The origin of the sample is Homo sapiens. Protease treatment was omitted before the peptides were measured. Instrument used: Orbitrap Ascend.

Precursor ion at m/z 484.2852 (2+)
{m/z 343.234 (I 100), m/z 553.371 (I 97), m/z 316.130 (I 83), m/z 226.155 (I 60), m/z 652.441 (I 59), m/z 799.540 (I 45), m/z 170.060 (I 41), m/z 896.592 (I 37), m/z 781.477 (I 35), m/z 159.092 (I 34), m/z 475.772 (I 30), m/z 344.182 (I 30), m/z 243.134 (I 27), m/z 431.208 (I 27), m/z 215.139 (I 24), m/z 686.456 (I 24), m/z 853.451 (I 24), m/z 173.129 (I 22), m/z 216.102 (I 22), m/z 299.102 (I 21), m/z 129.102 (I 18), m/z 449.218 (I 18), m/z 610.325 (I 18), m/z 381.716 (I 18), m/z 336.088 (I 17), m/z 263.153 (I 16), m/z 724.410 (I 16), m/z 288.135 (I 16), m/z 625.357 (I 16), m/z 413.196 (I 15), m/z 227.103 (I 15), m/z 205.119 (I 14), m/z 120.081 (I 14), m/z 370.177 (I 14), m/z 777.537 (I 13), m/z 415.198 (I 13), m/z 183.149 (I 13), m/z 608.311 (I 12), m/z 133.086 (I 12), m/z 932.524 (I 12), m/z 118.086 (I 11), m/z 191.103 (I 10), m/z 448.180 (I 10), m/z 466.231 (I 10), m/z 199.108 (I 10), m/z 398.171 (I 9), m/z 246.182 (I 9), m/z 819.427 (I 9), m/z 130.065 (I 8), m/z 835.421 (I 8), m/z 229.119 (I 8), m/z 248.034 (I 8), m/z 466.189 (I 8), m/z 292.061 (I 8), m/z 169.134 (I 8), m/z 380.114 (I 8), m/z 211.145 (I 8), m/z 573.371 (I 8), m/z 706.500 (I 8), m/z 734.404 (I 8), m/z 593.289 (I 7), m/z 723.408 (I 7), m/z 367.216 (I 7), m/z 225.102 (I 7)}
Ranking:
  WEVPLPKV (0.99)
PTMs: none; Formula: C48H74N10O11; Intensity explained: 36%; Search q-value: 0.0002; Source protein: Ribosome biogenesis protein NSA2 homolog (NSA2, O95478); Observed mass: 966.556 Da; Order not shown by the fragments: P4-L5
Matched peaks: y1 at 118.086, imm. W at 159.092, y2 at 246.182, a2 at 288.135, b2 at 316.130, y3 at 343.234, b3 at 415.198, p-NH3^2 at 475.772, y5 at 553.371, y6 at 652.441, y7 at 781.477
Likely interfering peptide: APLLRLLTA, charge 2, m/z 484.32; its peaks: y2 at 191.103, y5 at 573.371, y6 at 686.456, b7 at 777.537, y7 at 799.540, y8 at 896.592